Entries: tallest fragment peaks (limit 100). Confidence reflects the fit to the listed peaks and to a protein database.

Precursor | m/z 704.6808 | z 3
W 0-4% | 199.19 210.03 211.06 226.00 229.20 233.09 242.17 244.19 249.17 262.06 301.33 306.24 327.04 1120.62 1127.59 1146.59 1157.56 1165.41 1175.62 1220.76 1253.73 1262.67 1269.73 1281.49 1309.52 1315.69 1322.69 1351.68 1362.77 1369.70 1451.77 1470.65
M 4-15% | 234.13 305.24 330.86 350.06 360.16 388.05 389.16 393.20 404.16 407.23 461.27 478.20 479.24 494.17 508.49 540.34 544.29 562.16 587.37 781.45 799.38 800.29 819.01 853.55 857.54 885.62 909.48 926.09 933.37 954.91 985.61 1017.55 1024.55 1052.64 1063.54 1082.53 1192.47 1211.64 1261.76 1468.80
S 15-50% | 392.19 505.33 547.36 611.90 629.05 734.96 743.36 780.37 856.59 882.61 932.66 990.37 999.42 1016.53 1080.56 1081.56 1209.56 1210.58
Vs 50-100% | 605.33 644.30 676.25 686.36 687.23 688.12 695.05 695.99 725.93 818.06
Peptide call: [Gln->pyro-Glu]-QHTGAWINVHELVPGDAER (99%)
PTMs: cyclisation to pyroglutamate on the N-terminus
Molecular formula: C93H138N28O29
Monoisotopic mass: 2111.0185 Da
Matched intensity: 32%
Backbone bonds with an ion: 10 of 18
Fragment ions: 547.36 is y5, 644.30 is y6 +P, 743.36 is y7 +V, 856.59 is y8 +L, 985.61 is y9 +E, 562.16 is y10(2+) +H, 818.06 is y14(2+), 853.55 is y15(2+) +A, 932.66 is y17(2+) +TG, 249.17 is b2 +[Gln->pyro-Glu]-QH, 350.06 is b3 +T, 407.23 is b4 +G, 478.20 is b5 +A, 990.37 is b9, 1127.59 is b10 +H, 629.05 is b11(2+) +E, 1369.70 is b12 +L, 1468.80 is b13 +V, 734.96 is b13(2+), 461.27 is b5-NH3, 676.25 is b12-H2O(2+), 725.93 is b13-H2O(2+), 389.16 is b4-H2O or b7(2+), 857.54 is y8 isotope

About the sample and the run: Sample source (organism): Arabidopsis thaliana. The proteins had been digested by trypsin. Instrument for these spectra: LTQ Orbitrap Velos. MS2 resolution: low (0.5 m/z tolerance).